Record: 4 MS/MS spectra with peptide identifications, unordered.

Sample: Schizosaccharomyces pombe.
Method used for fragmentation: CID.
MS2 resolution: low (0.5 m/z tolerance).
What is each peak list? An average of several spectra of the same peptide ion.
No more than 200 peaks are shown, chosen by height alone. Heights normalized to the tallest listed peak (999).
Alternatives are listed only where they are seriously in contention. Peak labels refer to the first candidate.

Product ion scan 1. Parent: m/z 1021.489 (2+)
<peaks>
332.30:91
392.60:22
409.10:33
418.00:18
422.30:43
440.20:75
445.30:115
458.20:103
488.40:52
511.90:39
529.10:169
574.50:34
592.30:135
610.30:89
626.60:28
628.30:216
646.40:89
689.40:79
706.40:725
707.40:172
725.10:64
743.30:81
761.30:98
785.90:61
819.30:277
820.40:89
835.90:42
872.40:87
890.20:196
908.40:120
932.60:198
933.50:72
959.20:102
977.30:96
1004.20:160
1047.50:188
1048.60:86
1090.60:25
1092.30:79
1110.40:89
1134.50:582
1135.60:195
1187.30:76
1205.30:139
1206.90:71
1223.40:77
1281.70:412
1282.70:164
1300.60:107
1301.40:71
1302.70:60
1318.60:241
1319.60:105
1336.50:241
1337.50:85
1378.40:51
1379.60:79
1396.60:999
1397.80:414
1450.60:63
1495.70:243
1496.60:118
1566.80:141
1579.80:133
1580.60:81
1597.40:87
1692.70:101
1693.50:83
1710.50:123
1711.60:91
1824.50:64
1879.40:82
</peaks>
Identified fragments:
| m/z | ion |
|---|---|
| 332.30 | y3 |
| 445.30 | y4 |
| 592.30 | y5 |
| 706.40 | y6 |
| 819.30 | y7 |
| 932.60 | y8 |
| 1047.50 | y9 |
| 1134.50 | y10 |
| 1281.70 | y11 |
| 1396.60 | y12 |
| 1495.70 | y13 |
| 1566.80 | y14 |
| 646.40 | b7 |
| 761.30 | b8 |
| 908.40 | b9 |
| 1110.40 | b11 |
| 1223.40 | b12 |
| 1336.50 | b13 |
| 1450.60 | b14 |
| 1597.40 | b15 |
| 1710.50 | b16 |
| 689.40 | y6-NH3 |
| 1379.60 | y12-NH3 |
| 458.20 | b5-H2O |
| 529.10 | b6-H2O |
| 628.30 | b7-H2O |
| 743.30 | b8-H2O |
| 890.20 | b9-H2O |
| 977.30 | b10-H2O |
| 1092.30 | b11-H2O |
| 1205.30 | b12-H2O |
| 1318.60 | b13-H2O |
| 1692.70 | b16-H2O |
| 707.40 | y6 iso1 |
| 820.40 | y7 iso1 |
| 933.50 | y8 iso1 |
| 1048.60 | y9 iso1 |
| 1135.60 | y10 iso1 |
| 1282.70 | y11 iso1 |
| 1319.60 | b13-H2O iso1 |
| 1337.50 | b13 iso1 |
| 1496.60 | y13 iso1 |
| 1693.50 | b16-H2O iso1 |
| 1711.60 | b16 iso1 |
Proposed sequence: EGSSDAVDFSDLINFLNAK (confidence 99%)

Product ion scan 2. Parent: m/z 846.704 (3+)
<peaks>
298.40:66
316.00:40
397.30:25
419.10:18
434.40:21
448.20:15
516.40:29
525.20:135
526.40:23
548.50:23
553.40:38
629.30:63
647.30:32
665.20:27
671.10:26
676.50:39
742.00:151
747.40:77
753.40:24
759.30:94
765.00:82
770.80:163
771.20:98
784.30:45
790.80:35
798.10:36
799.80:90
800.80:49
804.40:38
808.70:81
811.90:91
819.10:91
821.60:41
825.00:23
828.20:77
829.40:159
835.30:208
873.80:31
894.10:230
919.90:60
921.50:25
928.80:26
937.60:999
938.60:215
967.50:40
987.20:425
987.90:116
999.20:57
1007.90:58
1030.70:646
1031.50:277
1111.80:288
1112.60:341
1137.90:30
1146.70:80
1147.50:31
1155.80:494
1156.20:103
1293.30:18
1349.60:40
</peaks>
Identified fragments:
| m/z | ion |
|---|---|
| 525.20 | y5 |
| 967.50 | y10 |
| 676.50 | y13++ |
| 799.80 | y15++ |
| 894.10 | y17++ |
| 937.60 | y18++ |
| 987.20 | y19++ |
| 1030.70 | y20++ |
| 1111.80 | y21++ |
| 742.00 | y21+++ |
| 1155.80 | y22++ |
| 770.80 | y22+++ |
| 808.70 | y23+++ |
| 316.00 | b3 |
| 665.20 | b6 |
| 1146.70 | y22-H2O++ |
| 647.30 | b6-H2O |
| 765.00 | y22-H2O+++ or y22-NH3+++ |
Proposed sequence: DLSYSVSSTC[+57.0215]SSC[+57.0215]HGSGLQPGSHK (confidence 90%)

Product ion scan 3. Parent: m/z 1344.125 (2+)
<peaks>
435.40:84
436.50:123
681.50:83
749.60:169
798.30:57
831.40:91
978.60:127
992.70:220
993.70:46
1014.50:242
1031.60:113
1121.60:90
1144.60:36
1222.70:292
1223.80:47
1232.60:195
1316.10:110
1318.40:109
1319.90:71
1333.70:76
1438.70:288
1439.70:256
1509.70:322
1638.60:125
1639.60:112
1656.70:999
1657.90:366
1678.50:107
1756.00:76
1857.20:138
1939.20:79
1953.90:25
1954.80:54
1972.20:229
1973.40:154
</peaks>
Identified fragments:
| m/z | ion |
|---|---|
| 435.40 | y3 |
| 749.60 | y6 |
| 992.70 | y8 |
| 1121.60 | y9 |
| 1222.70 | y10 |
| 1438.70 | y12 |
| 1509.70 | y13 |
| 1656.70 | y14 |
| 1756.00 | y15 |
| 1857.20 | y16 |
| 1972.20 | y17 |
| 831.40 | b8 |
| 1031.60 | b10 |
| 1939.20 | b18 |
| 1333.70 | y11-H2O |
| 1953.90 | y17-H2O |
| 1954.80 | y17-NH3 |
| 1014.50 | b10-NH3 |
| 1232.60 | b12-NH3 |
| 1319.90 | b13-NH3 |
| 993.70 | y8 iso1 |
| 1223.80 | y10 iso1 |
| 1439.70 | y12 iso1 |
Proposed sequence: ASNQSEVDTVFASETENENTVFIR (confidence 90%)

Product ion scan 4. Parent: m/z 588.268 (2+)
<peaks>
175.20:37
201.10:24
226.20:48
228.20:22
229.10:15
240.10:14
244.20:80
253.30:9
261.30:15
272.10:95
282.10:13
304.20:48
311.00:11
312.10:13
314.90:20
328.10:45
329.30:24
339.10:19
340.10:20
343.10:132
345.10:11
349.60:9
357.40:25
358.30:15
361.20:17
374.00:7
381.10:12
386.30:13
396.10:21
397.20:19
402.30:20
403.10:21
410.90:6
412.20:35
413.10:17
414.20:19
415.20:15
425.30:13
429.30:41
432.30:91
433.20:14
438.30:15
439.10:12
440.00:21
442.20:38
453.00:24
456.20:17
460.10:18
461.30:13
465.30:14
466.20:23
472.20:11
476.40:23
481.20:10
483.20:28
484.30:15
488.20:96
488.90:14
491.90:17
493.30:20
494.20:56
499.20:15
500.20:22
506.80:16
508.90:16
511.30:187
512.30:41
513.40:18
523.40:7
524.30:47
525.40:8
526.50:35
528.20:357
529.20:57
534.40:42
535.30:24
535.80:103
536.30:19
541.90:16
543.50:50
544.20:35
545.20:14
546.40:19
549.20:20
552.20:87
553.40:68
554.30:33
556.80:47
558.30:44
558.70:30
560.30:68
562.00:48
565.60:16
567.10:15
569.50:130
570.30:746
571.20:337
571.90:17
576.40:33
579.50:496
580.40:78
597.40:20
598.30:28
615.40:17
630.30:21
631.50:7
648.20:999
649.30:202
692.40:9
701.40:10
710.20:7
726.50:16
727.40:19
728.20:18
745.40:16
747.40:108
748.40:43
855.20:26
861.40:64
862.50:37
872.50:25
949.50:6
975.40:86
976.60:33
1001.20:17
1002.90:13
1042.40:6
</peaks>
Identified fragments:
| m/z | ion |
|---|---|
| 175.20 | y1 |
| 304.20 | y2 |
| 432.30 | y3 |
| 648.20 | y5 |
| 747.40 | y6 |
| 861.40 | y7 |
| 975.40 | y8 |
| 488.20 | y8++ |
| 201.10 | b2 |
| 429.30 | b4 |
| 528.20 | b5 |
| 872.50 | b8 |
| 630.30 | y5-H2O |
| 412.20 | b4-NH3 |
| 511.30 | b5-NH3 |
| 598.30 | b6-NH3 |
| 500.20 | a5 |
| 579.50 | p-H2O++ |
| 433.20 | y3 iso1 |
| 512.30 | b5-NH3 iso1 |
| 529.20 | b5 iso1 |
| 649.30 | y5 iso1 |
| 748.40 | y6 iso1 |
| 862.50 | y7 iso1 |
| 976.60 | y8 iso1 |
Proposed sequence: AENNVSEQER (confidence 99%)